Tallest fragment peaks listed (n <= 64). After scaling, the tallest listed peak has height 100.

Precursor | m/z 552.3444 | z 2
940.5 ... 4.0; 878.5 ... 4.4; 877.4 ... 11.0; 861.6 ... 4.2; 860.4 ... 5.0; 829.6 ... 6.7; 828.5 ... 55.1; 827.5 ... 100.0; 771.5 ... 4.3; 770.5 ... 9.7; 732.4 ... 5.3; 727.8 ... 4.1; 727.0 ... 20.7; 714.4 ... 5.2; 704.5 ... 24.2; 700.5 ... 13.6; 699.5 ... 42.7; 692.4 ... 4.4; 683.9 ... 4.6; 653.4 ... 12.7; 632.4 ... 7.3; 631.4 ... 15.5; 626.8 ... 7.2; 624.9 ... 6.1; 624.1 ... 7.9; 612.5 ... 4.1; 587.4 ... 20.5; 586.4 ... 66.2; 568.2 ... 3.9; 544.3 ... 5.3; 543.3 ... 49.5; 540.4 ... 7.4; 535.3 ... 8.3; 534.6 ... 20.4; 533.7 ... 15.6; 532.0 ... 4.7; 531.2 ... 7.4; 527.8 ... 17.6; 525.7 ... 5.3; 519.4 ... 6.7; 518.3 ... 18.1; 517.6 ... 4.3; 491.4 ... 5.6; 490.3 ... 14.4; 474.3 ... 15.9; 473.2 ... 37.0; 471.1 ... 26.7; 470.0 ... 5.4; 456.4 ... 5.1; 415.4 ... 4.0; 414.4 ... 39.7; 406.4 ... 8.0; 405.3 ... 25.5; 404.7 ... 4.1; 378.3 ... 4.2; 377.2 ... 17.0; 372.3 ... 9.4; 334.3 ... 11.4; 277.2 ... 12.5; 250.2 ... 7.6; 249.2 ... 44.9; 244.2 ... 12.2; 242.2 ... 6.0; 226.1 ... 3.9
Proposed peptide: YLGAILTKPK (near certain, 99%)
Elemental formula: C53H90N12O13; Mass error: -0.7 ppm; Backbone bonds with an ion: 8 of 9; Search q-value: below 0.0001; Order not fixed by the main ion series: P9-K10
Annotation: 226.1 y2-H2O, 244.2 y2, 249.2 a2, 277.2 b2, 372.3 y3, 377.2 a4, 405.3 b4, 406.4 b4 M+1, 414.4 y8++, 456.4 y4-NH3, 471.1 y9++, 473.2 y4, 474.3 y4 M+1, 490.3 a5, 518.3 b5, 519.4 b5 M+1, 543.3 p-H2O++, 586.4 y5, 587.4 y5 M+1, 631.4 b6, 632.4 b6 M+1, 699.5 y6, 700.5 y6 M+1, 714.4 b7-H2O, 732.4 b7, 770.5 y7, 771.5 y7 M+1, 827.5 y8, 828.5 y8 M+1, 860.4 b8

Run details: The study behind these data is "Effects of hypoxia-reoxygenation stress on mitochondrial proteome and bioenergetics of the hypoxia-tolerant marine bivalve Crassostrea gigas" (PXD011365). This one is from Magallana gigas. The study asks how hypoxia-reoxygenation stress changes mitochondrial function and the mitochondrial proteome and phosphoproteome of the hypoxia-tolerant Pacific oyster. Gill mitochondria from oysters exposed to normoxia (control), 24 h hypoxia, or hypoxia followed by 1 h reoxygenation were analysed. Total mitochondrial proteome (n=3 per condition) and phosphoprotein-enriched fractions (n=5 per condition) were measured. The sample: material: gill mitochondria; extract: phosphoprotein-enriched mitochondrial proteins. The peptides result from digestion with trypsin. Low-resolution MS/MS; allow 0.5 m/z on fragment masses.